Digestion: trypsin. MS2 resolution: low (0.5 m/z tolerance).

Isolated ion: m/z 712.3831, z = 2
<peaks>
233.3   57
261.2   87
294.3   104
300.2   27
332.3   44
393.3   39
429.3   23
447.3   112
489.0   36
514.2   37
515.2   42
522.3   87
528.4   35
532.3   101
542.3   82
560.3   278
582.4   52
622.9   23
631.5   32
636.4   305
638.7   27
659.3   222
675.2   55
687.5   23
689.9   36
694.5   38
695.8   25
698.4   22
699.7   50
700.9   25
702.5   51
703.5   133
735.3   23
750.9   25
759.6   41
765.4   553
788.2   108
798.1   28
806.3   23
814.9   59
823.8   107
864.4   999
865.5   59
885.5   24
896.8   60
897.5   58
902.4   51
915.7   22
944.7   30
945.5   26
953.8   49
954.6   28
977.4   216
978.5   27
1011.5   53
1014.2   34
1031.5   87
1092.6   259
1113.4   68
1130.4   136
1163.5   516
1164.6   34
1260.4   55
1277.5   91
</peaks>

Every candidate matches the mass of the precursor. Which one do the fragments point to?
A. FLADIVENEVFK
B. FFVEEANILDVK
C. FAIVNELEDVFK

Answer A: FLADIVENEVFK. Matches (b and y ions) = 22 for A, 3 for B and 9 for C.

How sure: 90%
Ion assignments: a2 233.3, b2 261.2, y2 294.3, b3 332.3, y3 393.3, b4-18 429.3, b4 447.3, y4 522.3, a5 532.3, b5-18 542.3, b5 560.3, y10^2+ 582.4, y5 636.4, b6 659.3, precursor-18^2+ 703.5, y6 765.4, b7 788.2, y7 864.4, y7 iso1 865.5, b8-17 885.5, b8 902.4, y8 977.4, y8 iso1 978.5, b9 1031.5, y9 1092.6, b10-17 1113.4, b10 1130.4, y10 1163.5, y10 iso1 1164.6, b11 1277.5